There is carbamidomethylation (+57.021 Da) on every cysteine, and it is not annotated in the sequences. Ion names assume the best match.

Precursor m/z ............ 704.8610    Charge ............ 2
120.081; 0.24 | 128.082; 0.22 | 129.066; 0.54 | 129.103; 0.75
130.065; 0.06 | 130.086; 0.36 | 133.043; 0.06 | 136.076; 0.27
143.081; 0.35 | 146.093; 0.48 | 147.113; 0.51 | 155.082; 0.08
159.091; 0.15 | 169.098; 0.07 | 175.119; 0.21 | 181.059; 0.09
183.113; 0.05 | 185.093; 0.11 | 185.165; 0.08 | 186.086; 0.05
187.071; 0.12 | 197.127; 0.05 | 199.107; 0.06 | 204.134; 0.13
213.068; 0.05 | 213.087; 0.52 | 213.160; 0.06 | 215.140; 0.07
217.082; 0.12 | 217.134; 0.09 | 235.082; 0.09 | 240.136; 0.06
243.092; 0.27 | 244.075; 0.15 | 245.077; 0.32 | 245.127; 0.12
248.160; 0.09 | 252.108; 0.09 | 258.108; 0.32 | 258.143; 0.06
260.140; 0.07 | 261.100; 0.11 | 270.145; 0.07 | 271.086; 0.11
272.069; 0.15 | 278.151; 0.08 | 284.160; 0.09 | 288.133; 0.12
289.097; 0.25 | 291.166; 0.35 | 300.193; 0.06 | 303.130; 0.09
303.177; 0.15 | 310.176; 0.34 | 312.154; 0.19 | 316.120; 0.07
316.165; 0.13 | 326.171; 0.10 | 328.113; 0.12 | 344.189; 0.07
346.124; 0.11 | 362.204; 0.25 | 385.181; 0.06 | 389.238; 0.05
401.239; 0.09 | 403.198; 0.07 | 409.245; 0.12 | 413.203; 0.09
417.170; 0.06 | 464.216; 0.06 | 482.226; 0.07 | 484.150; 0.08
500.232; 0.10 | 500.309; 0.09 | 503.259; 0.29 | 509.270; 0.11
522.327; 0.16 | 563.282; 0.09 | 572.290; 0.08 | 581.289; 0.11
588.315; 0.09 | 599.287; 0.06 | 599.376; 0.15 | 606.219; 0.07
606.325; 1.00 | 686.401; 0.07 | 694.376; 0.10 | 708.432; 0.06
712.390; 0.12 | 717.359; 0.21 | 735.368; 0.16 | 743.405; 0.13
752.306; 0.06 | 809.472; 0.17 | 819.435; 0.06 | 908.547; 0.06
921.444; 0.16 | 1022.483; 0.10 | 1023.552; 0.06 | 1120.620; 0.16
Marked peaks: 147.113 is y1 +K; 310.176 is y2 +Y; 409.245 is y3 +V; 522.327 is y4 +L; 708.432 is y6 +SV; 809.472 is y7 +T; 908.547 is y8 +V; 1120.620 is y10 +PD; 289.097 is b2 +QC; 129.103 is y1-H2O; 130.086 is y1-NH3; 271.086 is b2-H2O; 272.069 is b2-NH3; 484.150 is b4-NH3; 261.100 is a2; 133.043 is imm. C(cam); 136.076 is imm. Y
Likeliest peptide: QCPDVTSVLVYK
Est. probability: 99%
Modifications: only the fixed ones; Calculated monoisotopic mass: 1407.7068 Da; Observed mass: 1407.707 Da; Order taken from the database: Q1-C2, P3-D4, S7-V8
Probably mixed in: AADETWEPFASGK [z=2] - 143.081 is b2; 204.134 is y2; 258.108 is b3; 291.166 is y3; 362.204 is y4; 509.270 is y5; 606.325 is y6; 735.368 is y7; 921.444 is y8

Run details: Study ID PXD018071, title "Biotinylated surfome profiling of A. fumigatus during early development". Organism(s): Aspergillus fumigatus CEA10. Sample details: strain: CEA10; extract: SDS buffer extract. Proteins were proteolysed with trypsin. The mass spectrometer used for acquisition was Q Exactive HF.